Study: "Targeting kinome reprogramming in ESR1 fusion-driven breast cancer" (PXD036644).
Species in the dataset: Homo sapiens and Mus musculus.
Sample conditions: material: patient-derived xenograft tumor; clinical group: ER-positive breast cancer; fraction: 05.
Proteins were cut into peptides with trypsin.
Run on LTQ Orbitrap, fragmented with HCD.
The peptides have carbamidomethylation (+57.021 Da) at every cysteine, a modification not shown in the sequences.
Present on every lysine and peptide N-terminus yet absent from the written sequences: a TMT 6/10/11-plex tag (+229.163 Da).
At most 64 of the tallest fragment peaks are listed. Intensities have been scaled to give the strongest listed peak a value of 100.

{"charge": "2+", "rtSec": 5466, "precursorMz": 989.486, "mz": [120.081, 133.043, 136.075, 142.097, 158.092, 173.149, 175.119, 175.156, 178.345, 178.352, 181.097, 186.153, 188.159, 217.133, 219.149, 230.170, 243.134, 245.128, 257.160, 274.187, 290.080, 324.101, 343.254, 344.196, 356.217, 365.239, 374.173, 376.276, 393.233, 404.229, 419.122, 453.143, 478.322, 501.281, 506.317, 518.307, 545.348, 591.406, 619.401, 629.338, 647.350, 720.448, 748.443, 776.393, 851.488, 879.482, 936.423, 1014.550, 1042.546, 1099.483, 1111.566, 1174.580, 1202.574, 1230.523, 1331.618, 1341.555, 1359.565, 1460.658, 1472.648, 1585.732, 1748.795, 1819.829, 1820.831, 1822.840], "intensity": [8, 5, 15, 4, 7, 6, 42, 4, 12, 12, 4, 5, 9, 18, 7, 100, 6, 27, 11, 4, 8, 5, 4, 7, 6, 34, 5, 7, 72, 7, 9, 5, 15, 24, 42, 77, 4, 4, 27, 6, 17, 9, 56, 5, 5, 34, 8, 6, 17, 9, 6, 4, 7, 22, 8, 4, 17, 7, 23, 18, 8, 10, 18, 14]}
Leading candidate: YILEMYCEEPFVR
Chance of being right: 0.99
Modified residues: only the fixed ones; Matched intensity: 87%; Cleavages seen: 11 of 12; Neutral mass: 1976.957 Da
Annotated peaks:
mz,ion
230.170,tag ion
518.307,y4
393.233,b1
748.443,b4
175.119,y1
506.317,b2
365.239,a1
879.482,b5
619.401,b3
245.128,internal-PF
501.281,y4-NH3
1472.648,y11
1230.523,y9
1585.732,y12
217.133,internal-PF-CO
1042.546,b6
1359.565,y10
647.350,y5
136.075,Y immonium
478.322,a2
257.160,y2-NH3
419.122,internal-CEE
1099.483,y8
720.448,a4
290.080,internal-CE
1331.618,b8
936.423,y7
120.081,F immonium
344.196,internal-PFV
1202.574,b7
404.229,y3-NH3
158.092,y1-NH3
1460.658,b9
356.217,internal-ILE
1014.550,a6
243.134,internal-LE
629.338,y5-H2O
453.143,internal-YCE
133.043,C(cam) immonium
324.101,internal-YC
374.173,internal-LEM
851.488,a5
776.393,y6
1341.555,y10-H2O
274.187,y2
1174.580,a7
591.406,a3